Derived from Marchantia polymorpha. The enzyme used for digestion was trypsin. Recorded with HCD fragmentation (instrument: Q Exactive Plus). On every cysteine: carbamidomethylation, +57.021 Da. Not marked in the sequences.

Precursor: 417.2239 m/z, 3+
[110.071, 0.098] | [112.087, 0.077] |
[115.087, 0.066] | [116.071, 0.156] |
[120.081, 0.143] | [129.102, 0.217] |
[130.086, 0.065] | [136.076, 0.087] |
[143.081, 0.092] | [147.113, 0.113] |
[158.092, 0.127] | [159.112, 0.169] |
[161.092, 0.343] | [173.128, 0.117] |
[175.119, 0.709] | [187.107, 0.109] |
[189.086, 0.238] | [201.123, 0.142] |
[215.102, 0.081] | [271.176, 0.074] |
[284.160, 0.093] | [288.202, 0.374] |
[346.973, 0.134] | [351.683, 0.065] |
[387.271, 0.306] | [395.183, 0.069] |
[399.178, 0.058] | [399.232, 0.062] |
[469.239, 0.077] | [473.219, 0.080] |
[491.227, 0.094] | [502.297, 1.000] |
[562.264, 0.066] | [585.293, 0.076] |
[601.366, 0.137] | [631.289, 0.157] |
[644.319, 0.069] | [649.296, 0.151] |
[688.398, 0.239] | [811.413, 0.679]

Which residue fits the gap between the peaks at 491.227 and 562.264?
Gap of 71.037 observed, consistent with residue mass 71.037 for alanine (A).

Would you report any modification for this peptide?
Yes, this peptide carries oxidation on M2.

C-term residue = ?
The residue is arginine (R).

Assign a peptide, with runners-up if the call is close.
#1 KM[Oxidation]QSASVDVIR - 0.99

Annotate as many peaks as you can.
175.119 [y1+], 288.202 [y2+], 387.271 [y3+], 502.297 [y4+], 601.366 [y5+], 688.398 [y6+], 491.227 [b4+], 562.264 [b5+], 649.296 [b6+], 158.092 [y1-NH3+], 271.176 [y2-NH3+], 473.219 [b4-H2O+], 631.289 [b6-H2O+], 159.112 [int. SV-CO], 187.107 [int. SV], 215.102 [int. VD], 112.087 [Imm-R-NH3]

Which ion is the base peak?
It is y4+ at m/z 502.297: the last 4 residues (DVIR), charge 1+.

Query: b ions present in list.
b4, b5 and b6.